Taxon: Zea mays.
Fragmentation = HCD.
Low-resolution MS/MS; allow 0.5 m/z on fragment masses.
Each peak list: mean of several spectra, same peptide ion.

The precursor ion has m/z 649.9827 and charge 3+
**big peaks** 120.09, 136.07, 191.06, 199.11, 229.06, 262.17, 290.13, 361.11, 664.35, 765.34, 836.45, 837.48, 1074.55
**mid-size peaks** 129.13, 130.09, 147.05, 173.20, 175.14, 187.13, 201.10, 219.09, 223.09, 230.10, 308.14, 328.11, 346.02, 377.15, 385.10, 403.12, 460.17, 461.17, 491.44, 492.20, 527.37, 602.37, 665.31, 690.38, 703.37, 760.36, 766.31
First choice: AFDTEVAGASYATGFVVDK
Assignment confidence: 0.90
Modifications: none; Chemical formula: C88H130N20O30; Matched intensity: 50%; Bonds covered: 8 of 18
Marked peaks: {"120.09": "imm(F)", "129.13": "y1-H2O", "136.07": "imm(Y)", "147.05": "y1", "191.06": "a2", "201.10": "b2-H2O", "219.09": "b2", "262.17": "y2", "361.11": "y3", "460.17": "y4", "491.44": "y9-H2O++", "664.35": "y6", "665.31": "y6 iso1", "765.34": "y7", "766.31": "y7 iso1", "836.45": "y8"}